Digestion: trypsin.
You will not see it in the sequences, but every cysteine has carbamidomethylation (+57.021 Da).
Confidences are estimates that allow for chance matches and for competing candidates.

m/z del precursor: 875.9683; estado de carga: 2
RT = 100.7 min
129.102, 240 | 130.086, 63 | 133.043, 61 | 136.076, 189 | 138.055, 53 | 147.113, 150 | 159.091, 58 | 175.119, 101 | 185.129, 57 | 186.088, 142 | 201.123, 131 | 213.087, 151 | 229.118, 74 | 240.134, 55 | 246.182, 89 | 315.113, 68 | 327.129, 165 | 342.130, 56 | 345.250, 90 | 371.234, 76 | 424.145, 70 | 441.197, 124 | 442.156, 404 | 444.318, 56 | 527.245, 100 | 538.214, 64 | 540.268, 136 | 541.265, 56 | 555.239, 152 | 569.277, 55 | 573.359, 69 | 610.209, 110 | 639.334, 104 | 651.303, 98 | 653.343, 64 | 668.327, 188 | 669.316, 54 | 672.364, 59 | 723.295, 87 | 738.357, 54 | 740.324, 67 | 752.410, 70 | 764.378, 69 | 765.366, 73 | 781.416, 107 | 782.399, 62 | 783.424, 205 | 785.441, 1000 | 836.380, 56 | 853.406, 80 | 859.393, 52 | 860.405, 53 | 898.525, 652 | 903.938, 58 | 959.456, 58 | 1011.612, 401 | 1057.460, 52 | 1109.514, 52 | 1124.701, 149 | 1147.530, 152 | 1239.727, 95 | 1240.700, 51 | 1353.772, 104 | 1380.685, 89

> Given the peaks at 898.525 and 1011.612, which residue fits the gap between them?
The two peaks differ by 113.087; this matches leucine or isoleucine (L/I), residue mass 113.084.

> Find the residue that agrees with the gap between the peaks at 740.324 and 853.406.
Gap of 113.082 observed, consistent with residue mass 113.084 for leucine or isoleucine (L/I).

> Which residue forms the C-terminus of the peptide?
Lysine, i.e. K.

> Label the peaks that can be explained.
  147.113 y1 +K
  246.182 y2 +V
  345.250 y3 +V
  444.318 y4 +V
  573.359 y5 +E
  785.441 y7 +PD
  898.525 y8 +L
  1011.612 y9 +L
  1124.701 y10 +L
  1239.727 y11 +D
  1353.772 y12 +N
  783.424 y14++ +PD
  186.088 b2 +AN
  740.324 b7
  853.406 b8 +L
  129.102 y1-H2O
  130.086 y1-NH3
  610.209 b6-NH3
  723.295 b7-NH3
  836.380 b8-NH3
  201.123 int(DL-CO)
  213.087 int(PD)
  229.118 int(DL)
  327.129 int(NPD)
  342.130 int(PDE)
  441.197 int(PDEV)
  442.156 int(PDND)
  540.268 int(PDEVV)
  555.239 int(PDNDL)
  639.334 int(PDEVVV)
  668.327 int(PDNDLL)

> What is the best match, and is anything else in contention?
ANPDNDLLLPDEVVVK - 99%

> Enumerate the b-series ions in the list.
b2, b7 and b8.

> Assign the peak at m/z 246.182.
The peak at m/z 246.182 is y2: the last 2 residues (VK), charge 1+.

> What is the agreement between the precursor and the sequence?
+4.1 ppm, based on a calculated m/z of 875.9647.

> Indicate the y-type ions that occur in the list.
y1, y2, y3, y4, y5, y7, y8, y9, y10, y11, y12 and y14.